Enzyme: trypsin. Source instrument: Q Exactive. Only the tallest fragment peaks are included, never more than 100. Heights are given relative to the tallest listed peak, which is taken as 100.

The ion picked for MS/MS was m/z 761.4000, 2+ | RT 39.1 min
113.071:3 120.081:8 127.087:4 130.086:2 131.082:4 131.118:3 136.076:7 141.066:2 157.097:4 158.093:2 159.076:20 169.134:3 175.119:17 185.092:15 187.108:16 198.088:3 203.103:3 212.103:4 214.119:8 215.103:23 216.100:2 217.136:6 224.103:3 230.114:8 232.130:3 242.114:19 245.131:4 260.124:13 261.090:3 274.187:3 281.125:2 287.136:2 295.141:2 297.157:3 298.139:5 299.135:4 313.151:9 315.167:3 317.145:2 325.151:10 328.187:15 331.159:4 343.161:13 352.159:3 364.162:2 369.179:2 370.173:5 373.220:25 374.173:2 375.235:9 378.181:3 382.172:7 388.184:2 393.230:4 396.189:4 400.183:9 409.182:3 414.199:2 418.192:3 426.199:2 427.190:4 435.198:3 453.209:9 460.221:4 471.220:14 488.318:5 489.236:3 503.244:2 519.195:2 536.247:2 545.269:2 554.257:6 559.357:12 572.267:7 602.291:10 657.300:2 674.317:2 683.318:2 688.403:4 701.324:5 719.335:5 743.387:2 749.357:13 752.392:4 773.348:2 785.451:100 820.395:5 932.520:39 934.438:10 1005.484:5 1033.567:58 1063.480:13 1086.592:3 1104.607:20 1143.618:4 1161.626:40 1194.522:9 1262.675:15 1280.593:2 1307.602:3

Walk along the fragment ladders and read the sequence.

For precursor m/z 761.4000 and charge 2+: neutral mass 1520.785 Da.

Starting from water plus a proton (19.018), the y series reads from the C-terminus:
y1 175.119: +156.101 = R
y2 274.187: +99.068 = V
y3 375.235: +101.048 = T
y4 488.318: +113.083 = L/I
y5 559.357: +71.039 = A
y6 688.403: +129.046 = E
y7 785.451: +97.048 = P
y8 932.520: +147.069 = F
y9 1033.567: +101.047 = T
y10 1104.607: +71.040 = A
y11 1161.626: +57.019 = G
y12 1262.675: +101.049 = T
Spacing between the final y ion and MH+: 259.12 = a gap consistent with C(+57.02) + V, or K + M, or M + Q

Reading from the N-terminal end, the b series starts at a proton (1.007):
b2 159.076: +158.069 = a gap consistent with A + S, or G + T
b3 260.124: +101.048 = T
b5 418.192: +158.068 = a gap consistent with A + S, or G + T
b6 489.236: +71.044 = A

What the steps support is [158.069]TTGATFPEALTVR; they leave the rest open. Read L as L or I.

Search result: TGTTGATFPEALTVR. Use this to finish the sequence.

- TG: calculated 158.069, observed 158.069
Peptide mass: 1520.783 Da (calculated).

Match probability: 99%
What each peak is:
120.081: imm F
131.082: a2
141.066: b2-H2O
158.093: y1-NH3
159.076: b2
175.119: y1
185.092: internal TT-H2O
203.103: internal TT
212.103: internal TGA-H2O
230.114: internal TGA
232.130: a3
242.114: b3-H2O
260.124: b3
274.187: y2
298.139: internal PEA
317.145: internal GTTG
331.159: internal TTGA
343.161: b4-H2O
374.173: internal FPE
375.235: y3
393.230: y7++
400.183: b5-H2O
418.192: b5
471.220: b6-H2O
488.318: y4
489.236: b6
559.357: y5
572.267: b7-H2O
688.403: y6
719.335: b8-H2O
752.392: parent-H2O++
785.451: y7
932.520: y8
1033.567: y9
1086.592: y10-H2O
1104.607: y10
1143.618: y11-H2O
1161.626: y11
1262.675: y12
Likely co-fragmented peptide: DVLMENAFGGDPTR (2+, m/z 761.35): b2 215.103, b3 328.187, y3 373.220, y5 545.269, y6 602.291, y7 749.357, b7 773.348, y8 820.395, y9 934.438, y10 1063.480, y11 1194.522, y12 1307.602